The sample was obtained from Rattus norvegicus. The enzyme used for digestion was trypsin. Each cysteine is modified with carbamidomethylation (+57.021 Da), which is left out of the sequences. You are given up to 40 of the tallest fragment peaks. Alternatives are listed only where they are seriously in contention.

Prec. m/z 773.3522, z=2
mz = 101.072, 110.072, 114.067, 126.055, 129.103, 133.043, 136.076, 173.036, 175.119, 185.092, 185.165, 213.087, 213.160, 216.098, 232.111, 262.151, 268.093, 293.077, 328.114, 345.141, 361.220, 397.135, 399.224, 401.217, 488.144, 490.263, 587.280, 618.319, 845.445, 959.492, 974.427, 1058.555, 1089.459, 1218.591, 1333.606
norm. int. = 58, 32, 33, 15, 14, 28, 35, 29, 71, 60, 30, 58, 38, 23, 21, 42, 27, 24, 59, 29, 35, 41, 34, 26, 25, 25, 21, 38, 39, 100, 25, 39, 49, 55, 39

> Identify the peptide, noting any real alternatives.
DPDCVNNLQEVSR
Confidence: almost certain, 99%

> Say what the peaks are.
y1 175.119 | y2 262.151 | y3 361.220 | y4 490.263 | y5 618.319 | y7 845.445 | y8 959.492 | y9 1058.555 | y10 1218.591 | y11 1333.606 | b2 213.087 | b3 328.114 | b4 488.144 | a2 185.092 | Q immonium 101.072 | C(cam) immonium 133.043

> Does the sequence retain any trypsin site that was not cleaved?
The peptide contains none.

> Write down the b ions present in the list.
b2, b3 and b4.